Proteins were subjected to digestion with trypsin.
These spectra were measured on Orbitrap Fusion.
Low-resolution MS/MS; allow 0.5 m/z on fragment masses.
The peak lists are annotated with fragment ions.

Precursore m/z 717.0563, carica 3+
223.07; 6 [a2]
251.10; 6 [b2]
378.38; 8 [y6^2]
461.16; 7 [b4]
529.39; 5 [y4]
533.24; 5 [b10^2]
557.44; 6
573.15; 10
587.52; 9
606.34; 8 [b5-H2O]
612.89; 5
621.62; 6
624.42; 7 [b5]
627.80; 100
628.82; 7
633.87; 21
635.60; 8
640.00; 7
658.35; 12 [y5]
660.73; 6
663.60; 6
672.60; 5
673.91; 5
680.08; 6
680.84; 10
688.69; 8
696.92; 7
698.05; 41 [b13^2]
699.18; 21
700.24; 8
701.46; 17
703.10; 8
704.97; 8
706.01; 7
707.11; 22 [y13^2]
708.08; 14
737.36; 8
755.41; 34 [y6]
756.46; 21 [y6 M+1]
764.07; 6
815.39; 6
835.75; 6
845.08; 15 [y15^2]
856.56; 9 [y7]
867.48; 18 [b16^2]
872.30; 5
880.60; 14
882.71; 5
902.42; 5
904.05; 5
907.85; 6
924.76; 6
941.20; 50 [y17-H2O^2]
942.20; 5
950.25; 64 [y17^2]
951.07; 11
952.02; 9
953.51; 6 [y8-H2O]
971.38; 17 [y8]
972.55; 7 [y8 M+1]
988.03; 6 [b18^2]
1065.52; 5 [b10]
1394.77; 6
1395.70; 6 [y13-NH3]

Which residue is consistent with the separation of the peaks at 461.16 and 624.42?
A gap of 163.26 fits tyrosine (Y), residue mass 163.06.

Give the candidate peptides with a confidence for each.
SYPIYIGSALLDTPELLQR
Posterior probability: 0.99
Alternatives: none

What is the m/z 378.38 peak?
At m/z 378.38 the ion is y6^2, which denotes the last 6 residues (PELLQR), charge 2+.

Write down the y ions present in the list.
y4, y5, y6, y7, y8, y13, y15 and y17.